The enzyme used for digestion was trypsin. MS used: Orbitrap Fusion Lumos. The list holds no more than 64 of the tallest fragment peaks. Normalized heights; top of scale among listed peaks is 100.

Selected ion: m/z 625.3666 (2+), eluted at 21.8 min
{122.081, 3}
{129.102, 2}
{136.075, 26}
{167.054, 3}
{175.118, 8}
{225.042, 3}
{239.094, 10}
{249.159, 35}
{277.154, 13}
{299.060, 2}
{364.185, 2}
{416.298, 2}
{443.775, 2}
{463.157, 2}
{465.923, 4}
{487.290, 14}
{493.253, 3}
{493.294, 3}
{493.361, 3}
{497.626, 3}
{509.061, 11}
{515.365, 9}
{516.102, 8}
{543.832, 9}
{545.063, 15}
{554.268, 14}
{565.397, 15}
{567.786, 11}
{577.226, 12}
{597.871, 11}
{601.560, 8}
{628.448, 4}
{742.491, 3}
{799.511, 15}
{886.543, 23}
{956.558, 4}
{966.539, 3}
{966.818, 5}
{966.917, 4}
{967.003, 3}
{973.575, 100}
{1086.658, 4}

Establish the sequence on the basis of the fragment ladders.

With m/z 625.3666 and charge 2+, the precursor has a neutral mass of 1248.719 Da.

The y series goes from the C-terminus, and its starting value is water plus a proton (19.018):
y1 175.118: +156.100 = R
y3 416.298: +241.180 = tentatively K + L/I, order unknown
y4 515.365: +99.067 = V
y5 628.448: +113.083 = L/I
y6 742.491: +114.043 = N
y7 799.511: +57.020 = G
y8 886.543: +87.032 = S
y9 973.575: +87.032 = S
y10 1086.658: +113.083 = L/I
What is left from the last y ion to MH+: 163.07 = Y

In the b series, reading runs from the N-terminus and begins at a proton (1.007):
b2 277.154: +276.147 = tentatively L/I + Y, order unknown
b3 364.185: +87.031 = S

What the steps support is YLSSGNLV(241.180 Da)R; they leave the rest open. Mass does not tell L from I, so L stands for either.

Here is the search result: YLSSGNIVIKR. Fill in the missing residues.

241.180 Da is IK, whose residues add up to 241.179.
Its calculated mass is 1248.719 Da, and the precursor gives 1248.719.

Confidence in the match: high, 99%
Fragment assignments: imm. Y = 136.08, y1 = 175.12, a2 = 249.16, b2 = 277.15, b3 = 364.19, y3 = 416.30, y8++ = 443.78, y9++ = 487.29, y4 = 515.37, y10++ = 543.83, y5 = 628.45, y6 = 742.49, y7 = 799.51, y8 = 886.54, y9-NH3 = 956.56, y9 = 973.58, y10 = 1086.66